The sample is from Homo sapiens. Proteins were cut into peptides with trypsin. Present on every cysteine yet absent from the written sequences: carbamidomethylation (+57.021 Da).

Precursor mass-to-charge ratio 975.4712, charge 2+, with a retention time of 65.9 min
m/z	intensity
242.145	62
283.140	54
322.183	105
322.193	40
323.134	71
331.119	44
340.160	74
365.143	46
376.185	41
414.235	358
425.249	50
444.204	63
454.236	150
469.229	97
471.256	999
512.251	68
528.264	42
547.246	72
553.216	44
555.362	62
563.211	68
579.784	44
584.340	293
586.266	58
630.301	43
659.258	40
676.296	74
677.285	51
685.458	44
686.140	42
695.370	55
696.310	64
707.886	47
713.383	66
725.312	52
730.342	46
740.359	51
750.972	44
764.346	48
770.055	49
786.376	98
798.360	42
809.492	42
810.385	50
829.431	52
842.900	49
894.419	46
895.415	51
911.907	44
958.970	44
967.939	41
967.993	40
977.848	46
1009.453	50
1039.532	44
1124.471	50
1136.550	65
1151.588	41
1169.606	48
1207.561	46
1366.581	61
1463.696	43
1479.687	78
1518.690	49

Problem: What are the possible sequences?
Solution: ISENSYSLDDLEIGPGQL
Chance of being right: 99%

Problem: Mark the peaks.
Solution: 283.140 internal-PGQ, 340.160 internal-GPGQ, 365.143 internal-NSY, 414.235 y4+, 471.256 y5+, 584.340 y6+, 676.296 b6-H2O+, 695.370 y7-H2O+, 713.383 y7+, 894.419 b8+, 895.415 b8+ M+1, 1009.453 b9+, 1124.471 b10+, 1151.588 y11-H2O+, 1169.606 y11+, 1479.687 b13+, 1518.690 b14-H2O+